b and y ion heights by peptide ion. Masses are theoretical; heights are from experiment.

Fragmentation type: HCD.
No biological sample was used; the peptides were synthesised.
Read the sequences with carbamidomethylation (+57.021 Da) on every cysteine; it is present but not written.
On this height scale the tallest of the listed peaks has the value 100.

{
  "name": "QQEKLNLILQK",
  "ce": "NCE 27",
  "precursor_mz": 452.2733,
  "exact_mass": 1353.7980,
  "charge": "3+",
  "ms2": [[147.113,26,"y1"],[194.631,4,"y3 2+"],[251.173,4,"y4 2+"],[257.124,3,"b2"],[275.171,20,"y2"],[307.715,3,"y5 2+"],[364.737,2,"y6 2+"],[388.255,100,"y3"],[421.279,1,"y7 2+"],[427.740,3,"b7 2+"],[485.326,14,"y8 2+"],[501.340,62,"y4"],[549.848,21,"y9 2+"],[613.877,4,"y10 2+"],[614.424,25,"y5"],[627.346,2,"b5"],[728.466,15,"y6"],[841.551,8,"y7"],[854.473,2,"b7"],[969.646,1,"y8"]]
}

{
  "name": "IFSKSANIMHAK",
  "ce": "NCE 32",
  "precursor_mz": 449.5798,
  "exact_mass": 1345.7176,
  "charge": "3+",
  "ms2": [[147.113,14,"y1"],[218.150,29,"y2"],[261.160,8,"b2"],[300.170,2,"y5 2+"],[348.192,1,"b3"],[355.209,47,"y3"],[357.192,1,"y6 2+"],[436.226,2,"y8 2+"],[486.249,40,"y4"],[500.274,36,"y9 2+"],[543.790,44,"y10 2+"],[599.333,16,"y5"],[617.324,51,"y11 2+"],[713.376,21,"y6"],[748.399,9,"b7"],[784.413,30,"y7"],[871.445,100,"y8"],[999.540,10,"y9"],[1086.572,4,"y10"]]
}

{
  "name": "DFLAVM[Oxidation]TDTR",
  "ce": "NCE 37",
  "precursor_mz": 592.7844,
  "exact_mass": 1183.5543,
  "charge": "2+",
  "ms2": [[175.119,10,"y1"],[263.103,92,"b2"],[276.167,100,"y2"],[369.676,1,"y6 2+"],[376.187,27,"b3"],[391.194,6,"y3"],[447.224,8,"b4"],[492.241,15,"y4"],[639.277,26,"y5"],[738.345,25,"y6"],[794.375,1,"b7"],[809.382,40,"y7"],[922.466,10,"y8"]]
}

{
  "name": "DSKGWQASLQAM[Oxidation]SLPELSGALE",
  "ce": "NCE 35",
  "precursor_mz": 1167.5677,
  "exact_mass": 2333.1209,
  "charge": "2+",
  "ms2": [[148.060,12,"y1"],[261.145,44,"y2"],[331.161,4,"b3"],[332.182,5,"y3"],[388.183,6,"b4"],[389.203,6,"y4"],[476.235,15,"y5"],[574.262,18,"b5"],[586.788,4,"b11 2+"],[589.319,17,"y6"],[702.321,18,"b6"],[703.822,4,"b13 2+"],[718.362,2,"y7"],[760.364,4,"b14 2+"],[773.358,20,"b7"],[815.415,100,"y8"],[860.390,10,"b8"],[873.412,2,"b16 2+"],[928.499,8,"y9"],[973.474,17,"b9"],[1101.532,13,"b10"],[1172.569,7,"b11"],[1319.605,3,"b12"],[1406.637,2,"b13"],[1519.721,6,"b14"]]
}